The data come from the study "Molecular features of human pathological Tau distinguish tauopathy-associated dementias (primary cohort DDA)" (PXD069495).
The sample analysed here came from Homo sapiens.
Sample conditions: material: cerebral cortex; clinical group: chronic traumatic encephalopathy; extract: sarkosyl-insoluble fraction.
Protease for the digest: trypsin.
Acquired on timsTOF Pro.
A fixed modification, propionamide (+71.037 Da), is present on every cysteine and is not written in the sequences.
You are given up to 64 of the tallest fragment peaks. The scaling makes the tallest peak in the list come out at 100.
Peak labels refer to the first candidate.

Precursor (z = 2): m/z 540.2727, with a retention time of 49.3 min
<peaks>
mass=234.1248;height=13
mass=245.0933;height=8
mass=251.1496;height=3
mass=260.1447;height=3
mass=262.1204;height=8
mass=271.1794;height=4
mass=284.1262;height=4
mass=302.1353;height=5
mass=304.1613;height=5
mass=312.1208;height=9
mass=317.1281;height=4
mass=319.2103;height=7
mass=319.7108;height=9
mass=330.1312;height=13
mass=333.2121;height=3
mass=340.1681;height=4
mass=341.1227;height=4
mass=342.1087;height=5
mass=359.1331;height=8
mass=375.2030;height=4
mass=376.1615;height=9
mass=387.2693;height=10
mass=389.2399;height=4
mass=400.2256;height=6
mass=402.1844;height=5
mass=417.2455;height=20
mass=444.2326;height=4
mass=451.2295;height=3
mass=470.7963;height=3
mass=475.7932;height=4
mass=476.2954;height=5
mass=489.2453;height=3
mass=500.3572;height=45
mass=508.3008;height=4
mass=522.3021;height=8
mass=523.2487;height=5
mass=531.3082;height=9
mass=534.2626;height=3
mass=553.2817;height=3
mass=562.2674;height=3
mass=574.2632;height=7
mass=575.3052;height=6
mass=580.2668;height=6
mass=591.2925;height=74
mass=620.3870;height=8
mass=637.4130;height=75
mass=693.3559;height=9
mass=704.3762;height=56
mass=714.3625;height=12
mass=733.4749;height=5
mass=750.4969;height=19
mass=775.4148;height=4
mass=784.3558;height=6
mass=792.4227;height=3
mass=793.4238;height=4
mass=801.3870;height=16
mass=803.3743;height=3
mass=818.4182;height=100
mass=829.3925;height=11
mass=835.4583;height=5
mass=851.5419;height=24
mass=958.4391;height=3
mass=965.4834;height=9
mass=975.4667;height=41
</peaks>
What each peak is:
  304.1613 y_2+ +ER
  417.2455 y_3+ +L
  591.2925 y_4+ +C
  704.3762 y_5+ +I
  818.4182 y_6+ +N
  965.4834 y_7+ +F
  262.1204 b_2+ +NF
  376.1615 b_3+ +N
  489.2453 b_4+ +I
  574.2632 y_4-NH3+
  801.3870 y_6-NH3+
  245.0933 b_2-NH3+
  359.1331 b_3-NH3+
  234.1248 a_2+
  375.2030 int FNI
Possible identities:
- NFNICLER (confident)
Modifications: only the fixed ones
Chemical formula: C46H74N14O14S
Mass error: +7.3 ppm
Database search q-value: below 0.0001
Source protein: Rabphilin-3A (RPH3A, Q9Y2J0)
Position in protein: 511-518
Measured neutral mass: 1078.531 Da
Order not shown by the fragments: E7-R8